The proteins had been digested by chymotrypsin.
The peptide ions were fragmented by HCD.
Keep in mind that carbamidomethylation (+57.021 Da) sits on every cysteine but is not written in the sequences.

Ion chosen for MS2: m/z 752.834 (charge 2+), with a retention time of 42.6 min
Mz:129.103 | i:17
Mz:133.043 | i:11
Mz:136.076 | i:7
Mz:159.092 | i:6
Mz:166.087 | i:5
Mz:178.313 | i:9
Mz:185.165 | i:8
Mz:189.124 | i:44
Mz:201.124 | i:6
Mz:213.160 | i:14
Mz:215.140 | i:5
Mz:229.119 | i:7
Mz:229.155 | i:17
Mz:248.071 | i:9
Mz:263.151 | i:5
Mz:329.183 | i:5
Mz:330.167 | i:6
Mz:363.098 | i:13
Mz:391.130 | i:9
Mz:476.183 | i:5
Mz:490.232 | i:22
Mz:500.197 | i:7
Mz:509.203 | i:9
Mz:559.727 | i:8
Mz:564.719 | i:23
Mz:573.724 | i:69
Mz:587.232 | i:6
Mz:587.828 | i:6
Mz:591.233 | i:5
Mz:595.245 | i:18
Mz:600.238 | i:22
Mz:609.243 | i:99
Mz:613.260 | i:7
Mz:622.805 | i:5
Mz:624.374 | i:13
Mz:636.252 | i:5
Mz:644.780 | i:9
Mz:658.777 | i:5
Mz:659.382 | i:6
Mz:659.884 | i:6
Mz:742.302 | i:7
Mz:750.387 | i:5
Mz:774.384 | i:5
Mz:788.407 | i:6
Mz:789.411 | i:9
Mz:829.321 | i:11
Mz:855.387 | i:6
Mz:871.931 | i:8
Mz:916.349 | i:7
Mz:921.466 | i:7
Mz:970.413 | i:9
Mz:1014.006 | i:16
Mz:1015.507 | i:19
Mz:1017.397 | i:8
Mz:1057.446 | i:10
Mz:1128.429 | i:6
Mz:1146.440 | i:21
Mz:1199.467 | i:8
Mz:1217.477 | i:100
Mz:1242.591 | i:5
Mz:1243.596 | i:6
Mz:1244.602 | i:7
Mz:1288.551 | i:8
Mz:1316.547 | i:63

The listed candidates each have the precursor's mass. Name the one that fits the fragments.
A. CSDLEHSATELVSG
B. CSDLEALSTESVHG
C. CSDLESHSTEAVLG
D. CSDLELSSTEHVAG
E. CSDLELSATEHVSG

Answer: C
Matched fragment ions of the b and y series: 4 for A, 3 for B, 14 for C, 3 for D and 3 for E.

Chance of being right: 0.99
Identified fragments: 189.12 y2; 248.07 b2; 363.10 b3; 476.18 b4; 829.32 b7; 916.35 b8; 1017.40 b9; 509.20 b9++; 1146.44 b10; 573.72 b10++; 1217.48 b11; 609.24 b11++; 1316.55 b12; 658.78 b12++; 500.20 b9-H2O++; 1128.43 b10-H2O; 564.72 b10-H2O++; 1199.47 b11-H2O; 600.24 b11-H2O++; 133.04 a1; 1288.55 a12; 185.17 int VL-CO; 201.12 int DL-CO; 213.16 int VL; 229.12 int DL; 330.17 int LES